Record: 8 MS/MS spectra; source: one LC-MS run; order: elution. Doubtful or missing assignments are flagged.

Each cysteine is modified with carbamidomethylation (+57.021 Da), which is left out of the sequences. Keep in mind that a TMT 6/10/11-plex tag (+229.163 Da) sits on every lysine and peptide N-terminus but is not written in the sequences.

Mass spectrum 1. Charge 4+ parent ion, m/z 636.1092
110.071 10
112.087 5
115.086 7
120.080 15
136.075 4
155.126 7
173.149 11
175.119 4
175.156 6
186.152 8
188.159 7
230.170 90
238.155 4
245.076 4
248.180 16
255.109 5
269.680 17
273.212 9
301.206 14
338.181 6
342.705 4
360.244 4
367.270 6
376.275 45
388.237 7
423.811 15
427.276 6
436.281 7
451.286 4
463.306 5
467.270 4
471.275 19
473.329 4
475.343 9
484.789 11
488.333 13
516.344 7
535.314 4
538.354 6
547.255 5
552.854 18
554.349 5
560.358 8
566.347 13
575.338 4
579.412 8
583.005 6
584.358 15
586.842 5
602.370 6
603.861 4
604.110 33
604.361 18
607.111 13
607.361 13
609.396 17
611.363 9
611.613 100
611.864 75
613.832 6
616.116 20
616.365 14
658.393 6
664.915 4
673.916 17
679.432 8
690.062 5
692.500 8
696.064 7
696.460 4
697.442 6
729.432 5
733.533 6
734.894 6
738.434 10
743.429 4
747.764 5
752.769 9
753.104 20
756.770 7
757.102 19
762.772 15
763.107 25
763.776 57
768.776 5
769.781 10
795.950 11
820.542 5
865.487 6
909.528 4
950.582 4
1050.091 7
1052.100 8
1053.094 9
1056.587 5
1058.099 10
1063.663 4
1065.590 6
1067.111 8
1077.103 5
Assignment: AST[Phospho]LLRDEELEEIKK (prob. 90%) / AS[Phospho]TLLRDEELEEIKK (prob. 5%)
Chemical formula: C100[13C]12H193N23[15N]3O37P | Precursor neutral mass: 2540.408 Da | Residues the ladder does not order: none
Fragment annotation (top candidate):
112.087: imm(R-NH3)
230.170: tag ion
273.212: a_1+
301.206: b_1+
360.244: a_2+
367.270: y_2++
376.275: y_1+
388.237: b_2+
423.811: y_3++
427.276: b_6-H3PO4++
471.275: b_3-H3PO4+
484.789: b_7-H3PO4++
488.333: y_4++
552.854: y_5++
583.005: y_10+++
584.358: b_4-H3PO4+
609.396: y_6++
611.613: parent-H3PO4++++
611.864: parent-H3PO4++++ isotope
613.832: b_9-H3PO4++
658.393: y_12+++
664.915: y_7-H2O++
673.916: y_7++
697.442: b_5-H3PO4+
729.432: y_8-H2O++
733.533: y_2+
734.894: b_11-H3PO4++
738.434: y_8++
795.950: y_9++
865.487: y_10-NH3++

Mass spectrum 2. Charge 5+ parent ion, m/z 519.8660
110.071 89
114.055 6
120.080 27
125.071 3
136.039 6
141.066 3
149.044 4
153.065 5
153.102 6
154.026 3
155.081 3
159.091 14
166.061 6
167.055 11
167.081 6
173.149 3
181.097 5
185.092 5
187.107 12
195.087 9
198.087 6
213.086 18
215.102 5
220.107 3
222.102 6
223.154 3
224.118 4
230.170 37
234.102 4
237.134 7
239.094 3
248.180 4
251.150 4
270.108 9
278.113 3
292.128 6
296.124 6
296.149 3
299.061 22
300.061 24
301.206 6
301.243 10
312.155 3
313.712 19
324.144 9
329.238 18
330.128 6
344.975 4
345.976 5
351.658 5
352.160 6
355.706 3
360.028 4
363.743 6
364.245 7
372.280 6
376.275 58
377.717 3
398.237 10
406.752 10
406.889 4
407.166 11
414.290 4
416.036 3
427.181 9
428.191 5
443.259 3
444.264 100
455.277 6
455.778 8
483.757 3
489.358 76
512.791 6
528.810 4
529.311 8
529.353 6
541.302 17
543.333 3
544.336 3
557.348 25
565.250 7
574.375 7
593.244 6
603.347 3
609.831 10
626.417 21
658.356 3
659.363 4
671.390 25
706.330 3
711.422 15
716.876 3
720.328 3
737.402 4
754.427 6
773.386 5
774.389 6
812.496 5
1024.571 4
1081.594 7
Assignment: VDINT[Phospho]PDVDVHGPDWHLK (prob. 99%)
Chemical formula: C108[13C]8H178N27[15N]2O36P | Precursor neutral mass: 2594.294 Da | Residues the ladder does not order: T5-V8, P13-D14
Fragment annotation:
110.071: imm(H)
155.081: internal-GP
159.091: imm(W)
185.092: internal-PD-CO
187.107: internal-DV-CO
195.087: internal-HG
213.086: internal-PD
215.102: internal-DV
223.154: internal-HL-CO
230.170: tag ion
237.134: internal-VH
251.150: internal-HL
270.108: internal-GPD
296.149: internal-WH-CO
301.243: a_1+
312.155: internal-PDV
313.712: y_3++
324.144: internal-WH
329.238: b_1+
330.128: internal-DVD
352.160: internal-DVH
376.275: y_1+
398.237: y_4-NH3++
406.752: y_4++
406.889: y_8+++
407.166: internal-HGPD
427.181: internal-PDVD
444.264: b_2+
489.358: y_2+
512.791: y_6++
529.353: a_3+
541.302: y_7++
557.348: b_3+
609.831: y_8++
626.417: y_3+
659.363: y_9++
671.390: b_4+
716.876: y_10++
754.427: b_5-H3PO4+
812.496: y_4+
1024.571: y_6+
1081.594: y_7+

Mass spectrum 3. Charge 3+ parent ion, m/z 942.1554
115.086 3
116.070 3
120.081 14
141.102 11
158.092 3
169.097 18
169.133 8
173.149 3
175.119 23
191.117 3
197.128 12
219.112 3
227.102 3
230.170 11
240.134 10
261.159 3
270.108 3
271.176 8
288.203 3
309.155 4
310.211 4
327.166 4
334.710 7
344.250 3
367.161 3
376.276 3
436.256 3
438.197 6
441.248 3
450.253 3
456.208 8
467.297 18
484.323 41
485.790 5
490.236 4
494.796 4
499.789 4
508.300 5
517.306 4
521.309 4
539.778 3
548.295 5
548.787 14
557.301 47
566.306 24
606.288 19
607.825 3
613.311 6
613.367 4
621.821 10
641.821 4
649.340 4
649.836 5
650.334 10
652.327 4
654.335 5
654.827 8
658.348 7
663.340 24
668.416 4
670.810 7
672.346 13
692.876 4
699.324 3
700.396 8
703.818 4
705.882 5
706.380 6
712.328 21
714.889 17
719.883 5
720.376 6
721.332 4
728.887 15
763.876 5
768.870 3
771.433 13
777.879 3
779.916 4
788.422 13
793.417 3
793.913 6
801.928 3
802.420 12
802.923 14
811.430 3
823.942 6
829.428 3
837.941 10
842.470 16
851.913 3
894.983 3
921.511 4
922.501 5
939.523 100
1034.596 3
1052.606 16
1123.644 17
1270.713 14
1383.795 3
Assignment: RRGS[Phospho]SGSVDETLFALPAASEPVIR (prob. 80%) / RRGSSGS[Phospho]VDETLFALPAASEPVIR (prob. 10%) / RRGSS[Phospho]GSVDETLFALPAASEPVIR (prob. 5%)
Precursor neutral mass: 2823.444 Da
Fragment annotation (top candidate):
120.081: imm(F)
141.102: internal-PA-CO
158.092: y_1-NH3+
169.097: internal-PA
169.133: internal-PV-CO
175.119: y_1+
191.117: internal-FA-CO
197.128: internal-PV
219.112: internal-FA
227.102: internal-EP
230.170: tag ion
240.134: internal-PAA
261.159: internal-LF
271.176: y_2-NH3+
288.203: y_2+
310.211: internal-PVI
327.166: internal-PAAS
334.710: b_4-H3PO4++
450.253: b_7-H3PO4++
456.208: internal-PAASE
467.297: y_4-NH3+
484.323: y_4+
490.236: b_7-H2O++
499.789: b_8-H3PO4++
557.301: b_9-H3PO4++
606.288: b_9++
613.367: y_5+
621.821: b_10-H3PO4++
668.416: b_4-H3PO4+
670.810: b_10++
672.346: b_11-H3PO4++
700.396: y_6+
712.328: b_11-H2O++
721.332: b_11++
728.887: b_12-H3PO4++
768.870: b_12-H2O++
771.433: y_7+
777.879: b_12++
802.420: b_13-H3PO4++
802.923: b_13-H3PO4++ isotope
837.941: b_14-H3PO4++
842.470: y_8+
921.511: y_9-H2O+
922.501: y_9-NH3+
939.523: y_9+
1034.596: y_10-H2O+
1052.606: y_10+
1123.644: y_11+
1270.713: y_12+
1383.795: y_13+

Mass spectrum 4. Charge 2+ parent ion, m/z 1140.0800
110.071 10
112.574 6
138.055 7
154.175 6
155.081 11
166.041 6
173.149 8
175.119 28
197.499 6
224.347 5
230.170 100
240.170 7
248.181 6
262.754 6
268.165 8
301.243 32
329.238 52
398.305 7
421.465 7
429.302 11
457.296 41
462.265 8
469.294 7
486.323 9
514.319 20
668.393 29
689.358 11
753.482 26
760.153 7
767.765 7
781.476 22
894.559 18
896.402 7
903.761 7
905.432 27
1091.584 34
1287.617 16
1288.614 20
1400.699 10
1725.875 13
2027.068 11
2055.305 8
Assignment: VQGPGILPGLDSESAS[Phospho]SSIR (prob. 50%) / VQGPGILPGLDSES[Phospho]ASSSIR (prob. 40%)
Precursor neutral mass: 2278.145 Da
Fragment annotation (top candidate):
155.081: internal-GP
175.119: y_1+
230.170: tag ion
268.165: internal-PGI
301.243: a_1+
329.238: b_1+
429.302: a_2+
457.296: b_2+
462.265: y_4+
486.323: a_3+
514.319: b_3+
668.393: b_5+
689.358: y_7-H3PO4+
753.482: a_6+
781.476: b_6+
894.559: b_7+
905.432: y_9-H3PO4+
1287.617: y_13-H3PO4+
1288.614: y_13-H3PO4+ isotope
1400.699: y_14-H3PO4+

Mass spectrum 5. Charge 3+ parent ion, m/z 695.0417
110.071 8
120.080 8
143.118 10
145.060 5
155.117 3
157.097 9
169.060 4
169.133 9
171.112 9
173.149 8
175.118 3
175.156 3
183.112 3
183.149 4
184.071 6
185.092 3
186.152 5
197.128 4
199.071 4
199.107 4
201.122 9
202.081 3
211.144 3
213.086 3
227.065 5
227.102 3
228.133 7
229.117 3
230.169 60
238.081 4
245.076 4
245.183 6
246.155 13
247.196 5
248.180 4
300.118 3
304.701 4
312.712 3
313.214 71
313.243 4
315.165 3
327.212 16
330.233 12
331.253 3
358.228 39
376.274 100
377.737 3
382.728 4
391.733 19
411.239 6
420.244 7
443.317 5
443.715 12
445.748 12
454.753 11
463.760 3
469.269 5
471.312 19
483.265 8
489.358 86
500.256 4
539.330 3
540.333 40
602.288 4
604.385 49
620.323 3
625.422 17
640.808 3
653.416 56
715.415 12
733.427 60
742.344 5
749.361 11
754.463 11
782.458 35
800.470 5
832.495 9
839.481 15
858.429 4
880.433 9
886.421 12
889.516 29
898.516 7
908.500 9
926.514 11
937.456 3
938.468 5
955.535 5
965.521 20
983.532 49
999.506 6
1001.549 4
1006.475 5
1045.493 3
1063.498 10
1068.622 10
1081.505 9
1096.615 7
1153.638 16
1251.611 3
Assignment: QLS[Phospho]LEGSGLGVEDLK (prob. 99%)
Chemical formula: C82[13C]8H154N19[15N]2O32P | Precursor neutral mass: 2082.103 Da | Residues the ladder does not order: S3-E5, S7-G8
Fragment annotation:
143.118: internal-GL-CO
145.060: internal-GS
157.097: internal-GV
171.112: internal-GL
184.071: internal-GSG-H2O
201.122: internal-VE-CO
202.081: internal-GSG
227.065: internal-ED-H2O
228.133: internal-GLG
229.117: internal-VE
230.169: tag ion
245.076: internal-ED
245.183: y_2++
315.165: internal-GSGL
330.233: a_1+
358.228: b_1+
376.274: y_1+
443.317: a_2+
471.312: b_2+
489.358: y_2+
540.333: b_3-H3PO4+
604.385: y_3+
653.416: b_4-H3PO4+
715.415: y_4-H2O+
733.427: y_4+
782.458: b_5-H3PO4+
832.495: y_5+
839.481: b_6-H3PO4+
880.433: b_5+
889.516: y_6+
926.514: b_7-H3PO4+
937.456: b_6+
983.532: b_8-H3PO4+
1006.475: b_7-H2O+
1063.498: b_8-H2O+
1081.505: b_8+
1096.615: b_9-H3PO4+
1153.638: b_10-H3PO4+
1251.611: b_10+

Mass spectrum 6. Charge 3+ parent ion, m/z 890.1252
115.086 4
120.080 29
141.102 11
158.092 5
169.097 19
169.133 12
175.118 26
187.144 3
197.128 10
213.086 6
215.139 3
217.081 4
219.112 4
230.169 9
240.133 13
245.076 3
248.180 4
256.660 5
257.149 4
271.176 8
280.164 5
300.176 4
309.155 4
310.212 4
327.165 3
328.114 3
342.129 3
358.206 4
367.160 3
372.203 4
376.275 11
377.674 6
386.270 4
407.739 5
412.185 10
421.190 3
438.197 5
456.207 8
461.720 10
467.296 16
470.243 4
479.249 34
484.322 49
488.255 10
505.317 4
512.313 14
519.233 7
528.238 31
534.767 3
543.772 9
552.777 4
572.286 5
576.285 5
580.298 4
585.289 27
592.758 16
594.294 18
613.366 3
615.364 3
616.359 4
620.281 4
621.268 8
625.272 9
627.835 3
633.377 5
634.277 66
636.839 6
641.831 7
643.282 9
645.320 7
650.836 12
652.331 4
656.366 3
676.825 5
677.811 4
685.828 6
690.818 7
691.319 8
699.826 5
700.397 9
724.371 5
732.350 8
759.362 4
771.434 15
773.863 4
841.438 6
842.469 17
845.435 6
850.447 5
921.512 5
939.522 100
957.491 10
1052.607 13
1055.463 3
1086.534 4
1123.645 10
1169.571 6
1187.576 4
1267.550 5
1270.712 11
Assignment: RGS[Phospho]SGSVDETLFALPAASEPVIR (prob. 95%)
Chemical formula: C110[13C]4H188N30[15N]O40P | Precursor neutral mass: 2667.354 Da | Residues the ladder does not order: G2-G5, V7-D8, P20-I22
Fragment annotation:
120.080: imm(F)
141.102: internal-PA-CO
158.092: y_1-NH3+
169.097: internal-PA
169.133: internal-PV-CO
175.118: y_1+
187.144: internal-TL-CO
197.128: internal-PV
215.139: internal-TL
217.081: internal-SE
219.112: internal-FA
230.169: tag ion
240.133: internal-PAA
245.076: internal-DE
256.660: b_3-H3PO4++
271.176: y_2-NH3+
300.176: b_4-H3PO4++
310.212: internal-PVI
327.165: internal-PAAS
372.203: b_6-H3PO4++
377.674: b_5++
386.270: b_1+
412.185: b_6-H2O++
421.190: b_6++
456.207: internal-PAASE
461.720: b_7-H2O++
467.296: y_4-NH3+
479.249: b_8-H3PO4++
484.322: y_4+
512.313: b_3-H3PO4+
519.233: b_8-H2O++
528.238: b_8++
543.772: b_9-H3PO4++
592.758: b_9++
594.294: b_10-H3PO4++
613.366: y_5+
634.277: b_10-H2O++
643.282: b_10++
650.836: b_11-H3PO4++
656.366: b_5-H3PO4+
690.818: b_11-H2O++
691.319: b_11-H2O++ isotope
699.826: b_11++
700.397: y_6+
724.371: b_12-H3PO4++
771.434: y_7+
842.469: y_8+
921.512: y_9-H2O+
939.522: y_9+
957.491: b_8-H3PO4+
1052.607: y_10+
1055.463: b_8+
1086.534: b_9-H3PO4+
1123.645: y_11+
1187.576: b_10-H3PO4+
1267.550: b_10-H2O+
1270.712: y_12+

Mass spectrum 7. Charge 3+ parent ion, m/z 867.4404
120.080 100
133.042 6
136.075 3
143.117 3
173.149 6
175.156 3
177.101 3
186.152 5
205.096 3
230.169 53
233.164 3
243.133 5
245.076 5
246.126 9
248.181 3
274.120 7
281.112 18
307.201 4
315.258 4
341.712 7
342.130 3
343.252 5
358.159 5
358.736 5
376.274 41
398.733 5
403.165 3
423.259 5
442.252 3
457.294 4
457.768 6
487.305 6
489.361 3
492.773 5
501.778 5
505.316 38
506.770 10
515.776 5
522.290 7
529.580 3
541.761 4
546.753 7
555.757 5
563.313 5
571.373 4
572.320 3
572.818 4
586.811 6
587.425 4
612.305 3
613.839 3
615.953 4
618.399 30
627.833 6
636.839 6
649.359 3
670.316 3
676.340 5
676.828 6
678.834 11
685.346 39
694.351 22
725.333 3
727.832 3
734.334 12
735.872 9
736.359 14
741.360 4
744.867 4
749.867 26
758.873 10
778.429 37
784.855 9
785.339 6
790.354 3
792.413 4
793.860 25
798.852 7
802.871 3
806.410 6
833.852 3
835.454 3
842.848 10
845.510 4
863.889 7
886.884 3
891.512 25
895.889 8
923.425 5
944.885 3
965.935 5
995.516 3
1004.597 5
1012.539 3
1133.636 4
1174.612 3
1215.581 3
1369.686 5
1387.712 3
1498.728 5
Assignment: LNRS[Phospho]NSELEDEILCLEK (prob. 98%)
Chemical formula: C101[13C]8H185N26[15N]2O40PS | Precursor neutral mass: 2599.299 Da | Residues the ladder does not order: S4-E7, E9-D10
Fragment annotation:
133.042: imm(C(cam))
230.169: tag ion
243.133: internal-EL
245.076: internal-ED
246.126: internal-LC-CO
274.120: internal-LC
307.201: b_3++
315.258: a_1+
341.712: b_4-H3PO4++
343.252: b_1+
358.159: internal-LED
376.274: y_1+
398.733: b_5-H3PO4++
403.165: internal-CLE
442.252: b_6-H3PO4++
457.294: b_2+
487.305: y_2-H2O+
505.316: y_2+
506.770: b_7-H3PO4++
546.753: b_7-H2O++
555.757: b_7++
563.313: b_8-H3PO4++
612.305: b_8++
618.399: y_3+
627.833: b_9-H3PO4++
685.346: b_10-H3PO4++
725.333: b_10-H2O++
734.334: b_10++
749.867: b_11-H3PO4++
778.429: y_4+
798.852: b_11++
806.410: b_12-H3PO4++
891.512: y_5+
1004.597: y_6+
1012.539: b_7-H3PO4+
1133.636: y_7+
1369.686: b_10-H3PO4+
1498.728: b_11-H3PO4+

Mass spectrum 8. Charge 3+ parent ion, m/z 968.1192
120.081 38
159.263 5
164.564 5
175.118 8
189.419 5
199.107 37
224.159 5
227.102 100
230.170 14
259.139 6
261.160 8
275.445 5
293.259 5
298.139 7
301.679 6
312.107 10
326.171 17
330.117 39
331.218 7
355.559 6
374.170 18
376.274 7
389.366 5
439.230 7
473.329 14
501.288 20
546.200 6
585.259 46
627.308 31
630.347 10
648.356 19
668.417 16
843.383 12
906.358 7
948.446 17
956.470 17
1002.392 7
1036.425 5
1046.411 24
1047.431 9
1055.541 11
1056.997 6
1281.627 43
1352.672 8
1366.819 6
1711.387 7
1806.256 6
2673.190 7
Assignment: TS[Phospho]TFCGTPEFLAPEVLTDTSYTR (prob. 50%) / TST[Phospho]FCGTPEFLAPEVLTDTSYTR (prob. 45%)
Precursor neutral mass: 2901.336 Da
Fragment annotation (top candidate):
120.081: imm(F)
175.118: y_1+
230.170: tag ion
259.139: y_2-NH3+
298.139: internal-APE
326.171: internal-PEV
331.218: b_1+
374.170: internal-PEF
439.230: y_3+
501.288: b_3-H3PO4+
627.308: y_5+
648.356: b_4-H3PO4+
843.383: y_7+
906.358: b_5+
956.470: y_8+
1046.411: b_7-H2O+
1055.541: y_9+
1281.627: y_11+
1352.672: y_12+

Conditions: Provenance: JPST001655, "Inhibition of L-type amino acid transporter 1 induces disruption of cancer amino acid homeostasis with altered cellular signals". Source organism: Homo sapiens. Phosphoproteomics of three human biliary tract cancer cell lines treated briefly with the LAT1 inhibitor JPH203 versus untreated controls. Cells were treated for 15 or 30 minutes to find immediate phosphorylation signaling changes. Tryptic phosphopeptides enriched by Fe(III)-IMAC, TMT 10-plex labeled, mixed, high pH C18 fractionated; nano LC-MS/MS on Q Exactive, MS2-based TMT quantitation. Experimental condition: material: biliary tract cancer cells; strain: KKU-100; time: 15 min; extract: Fe(III)-IMAC phosphopeptide enrichment. Protein cleavage by trypsin. The mass spectrometer was Q Exactive.